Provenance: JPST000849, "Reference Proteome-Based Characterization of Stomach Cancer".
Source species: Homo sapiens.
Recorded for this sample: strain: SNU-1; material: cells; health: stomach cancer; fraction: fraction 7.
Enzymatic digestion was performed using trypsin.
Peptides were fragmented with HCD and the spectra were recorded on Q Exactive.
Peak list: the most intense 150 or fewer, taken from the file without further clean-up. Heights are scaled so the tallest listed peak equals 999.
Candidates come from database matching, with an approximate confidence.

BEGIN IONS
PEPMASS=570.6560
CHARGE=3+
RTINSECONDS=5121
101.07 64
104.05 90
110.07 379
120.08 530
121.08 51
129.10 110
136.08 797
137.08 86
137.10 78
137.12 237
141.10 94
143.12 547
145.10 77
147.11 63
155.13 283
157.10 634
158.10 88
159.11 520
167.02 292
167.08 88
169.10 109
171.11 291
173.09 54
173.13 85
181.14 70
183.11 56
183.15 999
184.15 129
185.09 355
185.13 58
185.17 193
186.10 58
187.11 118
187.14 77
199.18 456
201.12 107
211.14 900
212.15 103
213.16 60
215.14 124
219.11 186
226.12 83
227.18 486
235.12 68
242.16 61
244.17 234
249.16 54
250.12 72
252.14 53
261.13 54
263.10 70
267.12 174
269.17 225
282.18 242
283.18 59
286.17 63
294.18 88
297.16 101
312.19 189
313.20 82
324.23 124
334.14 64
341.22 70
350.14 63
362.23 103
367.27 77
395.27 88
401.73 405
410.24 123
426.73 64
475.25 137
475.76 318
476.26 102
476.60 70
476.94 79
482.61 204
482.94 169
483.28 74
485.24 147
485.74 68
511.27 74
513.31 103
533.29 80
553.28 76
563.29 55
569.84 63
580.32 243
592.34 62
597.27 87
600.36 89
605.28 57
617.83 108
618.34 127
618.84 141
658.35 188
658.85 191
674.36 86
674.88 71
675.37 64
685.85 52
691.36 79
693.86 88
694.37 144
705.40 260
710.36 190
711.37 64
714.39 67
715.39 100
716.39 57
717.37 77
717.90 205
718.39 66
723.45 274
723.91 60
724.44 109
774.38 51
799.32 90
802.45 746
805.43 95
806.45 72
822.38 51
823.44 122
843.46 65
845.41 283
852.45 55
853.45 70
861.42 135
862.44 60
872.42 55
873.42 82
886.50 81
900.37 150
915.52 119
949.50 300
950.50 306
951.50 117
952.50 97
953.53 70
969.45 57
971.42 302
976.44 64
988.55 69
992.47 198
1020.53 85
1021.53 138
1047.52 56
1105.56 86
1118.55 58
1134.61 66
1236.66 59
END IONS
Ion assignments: y1 +K[Label:13C(6)15N(2)] 155.13; y2 +N 269.17; y5 +PVD 580.32; y6 +H 717.37; y8 +GS 861.42; y9 +M 992.47; y10 +I 1105.56; y10^2 553.28; y12^2 +PL 658.35; y13^2 +A 693.86; b2 +LP 211.14; b3 +I 324.23; b4 +A 395.27; y1-18 137.12; y2-17 252.14; y5-17 563.29; a2 183.15; int PIA 282.18; Imm-M 104.05; Imm-H 110.07; a2 iso1 184.15; b2 iso1 212.15; int PIA iso1 283.18; y12^2 iso1 658.85; y13^2 iso1 694.37
Sequence: LPIAPLIMGSHPVDNK[Label:13C(6)15N(2)]
P(correct): 99%
PTMs: a heavy SILAC label on K16
Chemical formula: C71[13C]6H128N18[15N]2O21S
Precursor mass error: +2.1 ppm
Share of listed intensity explained: 23%
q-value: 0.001
Taxon: Homo sapiens
Neutral mass: 1708.946 Da